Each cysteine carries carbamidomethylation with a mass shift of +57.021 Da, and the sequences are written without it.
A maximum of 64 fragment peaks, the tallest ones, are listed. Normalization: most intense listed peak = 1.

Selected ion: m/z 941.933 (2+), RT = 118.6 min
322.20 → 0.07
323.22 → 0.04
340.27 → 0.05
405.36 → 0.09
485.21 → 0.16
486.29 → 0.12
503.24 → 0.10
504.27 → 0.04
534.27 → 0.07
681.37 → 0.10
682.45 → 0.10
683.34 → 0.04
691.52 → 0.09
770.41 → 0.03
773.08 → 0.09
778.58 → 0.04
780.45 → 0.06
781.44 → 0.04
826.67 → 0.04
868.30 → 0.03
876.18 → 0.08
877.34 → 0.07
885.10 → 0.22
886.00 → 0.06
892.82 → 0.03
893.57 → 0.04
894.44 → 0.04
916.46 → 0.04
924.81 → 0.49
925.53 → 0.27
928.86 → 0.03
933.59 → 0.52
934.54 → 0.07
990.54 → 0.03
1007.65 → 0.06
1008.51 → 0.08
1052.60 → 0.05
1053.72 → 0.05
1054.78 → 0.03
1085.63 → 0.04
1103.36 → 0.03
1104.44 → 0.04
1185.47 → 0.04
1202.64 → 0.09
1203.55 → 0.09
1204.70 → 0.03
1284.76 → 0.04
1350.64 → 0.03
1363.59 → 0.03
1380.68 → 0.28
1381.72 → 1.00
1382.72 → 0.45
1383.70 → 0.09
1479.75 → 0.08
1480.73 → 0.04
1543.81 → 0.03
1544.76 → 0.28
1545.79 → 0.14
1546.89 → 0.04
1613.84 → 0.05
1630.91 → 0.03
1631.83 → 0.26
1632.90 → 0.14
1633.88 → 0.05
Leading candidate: DHSYPFENLVFEGGGSK
ID confidence: 99%
Competing matches: none found
PTMs: none
Molecular formula: C85H119N21O28
Calculated monoisotopic mass: 1881.8533 Da
Explained intensity: 25%
Bonds covered: 9 of 16
Neutral mass: 1881.851 Da
Order not shown by the fragments: D1-H2, P5-E7, G13-K17
Annotation:
405.36: y5
534.27: y6
681.37: y7
780.45: y8
893.57: y9
1007.65: y10
1380.68: y13
1543.81: y14
1630.91: y15
340.27: b3
503.24: b4
1202.64: b10
1613.84: y15-17
322.20: b3-18
485.21: b4-18
1085.63: b9-18
1185.47: b10-17
1631.83: b15-18
1632.90: b15-18 isotope

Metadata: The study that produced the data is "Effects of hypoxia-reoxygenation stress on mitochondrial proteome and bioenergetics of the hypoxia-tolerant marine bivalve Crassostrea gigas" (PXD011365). Taxon: Magallana gigas. Experimental condition: material: gill mitochondria; extract: phosphoprotein-enriched mitochondrial proteins. Digestion protease: trypsin. Precursors were fragmented using CID. Expect fragment mass errors of up to 0.5 m/z.